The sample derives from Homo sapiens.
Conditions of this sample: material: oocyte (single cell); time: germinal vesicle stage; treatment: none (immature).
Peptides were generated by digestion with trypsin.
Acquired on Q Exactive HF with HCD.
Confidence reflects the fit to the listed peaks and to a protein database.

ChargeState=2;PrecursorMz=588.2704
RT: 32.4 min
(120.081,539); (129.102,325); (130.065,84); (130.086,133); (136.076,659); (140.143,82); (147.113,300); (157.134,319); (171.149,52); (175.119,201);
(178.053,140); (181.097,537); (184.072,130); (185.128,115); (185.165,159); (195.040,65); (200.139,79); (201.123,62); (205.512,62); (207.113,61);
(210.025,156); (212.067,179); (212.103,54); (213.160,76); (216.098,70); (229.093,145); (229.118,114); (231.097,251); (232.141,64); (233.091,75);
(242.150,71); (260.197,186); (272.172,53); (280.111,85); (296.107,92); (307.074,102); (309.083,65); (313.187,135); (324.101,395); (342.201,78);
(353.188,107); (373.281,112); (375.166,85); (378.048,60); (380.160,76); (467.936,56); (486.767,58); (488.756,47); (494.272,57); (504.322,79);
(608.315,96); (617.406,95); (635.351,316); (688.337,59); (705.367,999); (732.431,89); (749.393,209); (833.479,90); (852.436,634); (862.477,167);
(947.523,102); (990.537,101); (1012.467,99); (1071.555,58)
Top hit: YC(cam)FPNYVGR (prob. 99%)
Mods: carbamidomethylation on C2 | Formula: C54H74N14O14S | Explained intensity: 39% | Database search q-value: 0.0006 | Order not shown by the fragments: Y6-V7
Labelled peaks: 705.367 is y6 | 136.076 is imm. Y | 852.436 is y7 | 120.081 is imm. F | 324.101 is b2 | 175.119 is y1 | 353.188 is y6²⁺ | 1012.467 is y8 | 608.315 is y5 | 296.107 is a2 | 375.166 is int PNY | 232.141 is y2 | 688.337 is y6-NH3 | 494.272 is y4